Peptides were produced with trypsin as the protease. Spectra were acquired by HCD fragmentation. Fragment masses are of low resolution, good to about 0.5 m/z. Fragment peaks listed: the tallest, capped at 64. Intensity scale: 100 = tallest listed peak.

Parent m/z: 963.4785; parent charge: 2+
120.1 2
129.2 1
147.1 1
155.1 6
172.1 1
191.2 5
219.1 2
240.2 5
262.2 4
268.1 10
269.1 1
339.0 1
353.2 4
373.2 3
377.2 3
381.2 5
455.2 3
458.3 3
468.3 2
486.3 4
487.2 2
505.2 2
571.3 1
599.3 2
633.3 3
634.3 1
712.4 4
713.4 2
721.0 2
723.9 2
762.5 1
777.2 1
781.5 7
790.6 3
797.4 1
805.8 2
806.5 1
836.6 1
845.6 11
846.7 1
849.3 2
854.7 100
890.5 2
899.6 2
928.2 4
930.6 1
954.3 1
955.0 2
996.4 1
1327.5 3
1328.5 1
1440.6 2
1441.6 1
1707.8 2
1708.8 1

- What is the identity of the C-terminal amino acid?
  Lysine, symbol K.

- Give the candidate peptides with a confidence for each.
    AFPGIISEDFSEKKDDK, secure, 99%

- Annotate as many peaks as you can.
  - 147.1: y(1)
- 262.2: y(2)
- 377.2: y(3)
- 505.2: y(4)
- 633.3: y(5)
- 849.3: y(7)
- 1327.5: y(11)
- 1440.6: y(12)
- 721.0: y(12)^2+
- 854.7: y(15)^2+
- 928.2: y(16)^2+
- 219.1: b(2)
- 373.2: b(4)
- 486.3: b(5)
- 599.3: b(6)
- 845.6: y(15)-H2O^2+
- 797.4: b(8)-H2O
- 191.2: a(2)
- 458.3: a(5)
- 120.1: F immonium
- 634.3: y(5) isotope
- 1328.5: y(11) isotope
- 1441.6: y(12) isotope

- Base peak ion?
  Peak m/z 854.7 -> y(15)^2+: the last 15 residues (PGIISEDFSEKKDDK), charge 2+.

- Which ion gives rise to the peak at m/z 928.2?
  m/z 928.2 corresponds to y(16)^2+, i.e. the last 16 residues (FPGIISEDFSEKKDDK), charge 2+.

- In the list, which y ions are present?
  y1, y2, y3, y4, y5, y7, y11, y12, y15 and y16.

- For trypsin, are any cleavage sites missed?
  The enzyme failed to cut after K13 and K14, giving a count of 2.